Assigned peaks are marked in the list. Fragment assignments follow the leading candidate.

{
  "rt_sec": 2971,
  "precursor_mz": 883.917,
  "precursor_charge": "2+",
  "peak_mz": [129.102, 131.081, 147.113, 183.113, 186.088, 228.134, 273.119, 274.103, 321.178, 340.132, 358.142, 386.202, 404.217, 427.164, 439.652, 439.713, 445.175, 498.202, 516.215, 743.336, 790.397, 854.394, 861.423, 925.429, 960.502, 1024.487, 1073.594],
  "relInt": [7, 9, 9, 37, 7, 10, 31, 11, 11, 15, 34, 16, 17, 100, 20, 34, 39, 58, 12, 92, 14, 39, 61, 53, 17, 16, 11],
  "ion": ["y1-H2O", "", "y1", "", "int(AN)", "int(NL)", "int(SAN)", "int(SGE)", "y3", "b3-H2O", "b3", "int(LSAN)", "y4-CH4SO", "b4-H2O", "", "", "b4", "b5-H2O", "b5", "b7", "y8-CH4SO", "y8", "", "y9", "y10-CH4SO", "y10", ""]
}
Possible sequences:
  C(+39.99)TLSANLVASGELM(+15.99)SSK (medium)
Neutral mass: 1765.819 Da

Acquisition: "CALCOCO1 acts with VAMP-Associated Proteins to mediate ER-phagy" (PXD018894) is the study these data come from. Sample species: Homo sapiens. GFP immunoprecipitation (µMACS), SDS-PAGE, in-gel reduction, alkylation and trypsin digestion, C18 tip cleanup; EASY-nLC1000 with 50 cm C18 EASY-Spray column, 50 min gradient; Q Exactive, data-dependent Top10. Recorded for this sample: strain: Flp-In T-REx HEK293; material: cell lysate; genotype: stable expression of EGFP-CALCOCO1; treatment: bait: EGFP-CALCOCO1; extract: GFP immunoprecipitate. Protein digestion was performed with trypsin. Which instrument and fragmentation? Q Exactive and HCD.